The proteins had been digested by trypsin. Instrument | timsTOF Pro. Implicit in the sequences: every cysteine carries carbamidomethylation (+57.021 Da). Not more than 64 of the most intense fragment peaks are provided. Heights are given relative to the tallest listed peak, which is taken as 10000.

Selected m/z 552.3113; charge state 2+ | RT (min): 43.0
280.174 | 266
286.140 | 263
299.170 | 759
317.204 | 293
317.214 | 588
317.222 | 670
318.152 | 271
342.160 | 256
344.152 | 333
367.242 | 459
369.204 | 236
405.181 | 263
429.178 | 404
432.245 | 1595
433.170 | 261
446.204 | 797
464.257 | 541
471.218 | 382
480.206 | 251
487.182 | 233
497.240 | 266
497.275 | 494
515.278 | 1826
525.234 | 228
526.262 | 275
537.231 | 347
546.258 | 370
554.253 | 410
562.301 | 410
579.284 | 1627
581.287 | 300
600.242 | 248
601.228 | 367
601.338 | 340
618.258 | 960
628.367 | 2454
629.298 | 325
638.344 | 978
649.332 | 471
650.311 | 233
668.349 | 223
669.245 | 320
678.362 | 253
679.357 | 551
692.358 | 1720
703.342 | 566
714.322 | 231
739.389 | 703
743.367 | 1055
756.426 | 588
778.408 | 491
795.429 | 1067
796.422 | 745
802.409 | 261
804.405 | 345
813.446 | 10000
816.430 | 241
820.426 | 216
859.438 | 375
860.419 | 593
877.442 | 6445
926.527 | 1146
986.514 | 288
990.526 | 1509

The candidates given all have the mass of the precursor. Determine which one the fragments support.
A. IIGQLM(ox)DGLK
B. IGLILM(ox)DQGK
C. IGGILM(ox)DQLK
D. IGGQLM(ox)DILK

A

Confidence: very strong
Explained peaks: 317.222 [y3 +GLK], 432.245 [y4 +D], 579.284 [y5 +M(ox)], 692.358 [y6 +L], 820.426 [y7 +Q], 877.442 [y8 +G], 990.526 [y9 +I], 515.278 [y5-CH4SO], 628.367 [y6-CH4SO], 756.426 [y7-CH4SO], 802.409 [y7-H2O], 813.446 [y8-CH4SO], 859.438 [y8-H2O], 860.419 [y8-NH3], 926.527 [y9-CH4SO], 286.140 [internal-DGL], 299.170 [internal-IGQ], 446.204 [internal-GQLM(ox)]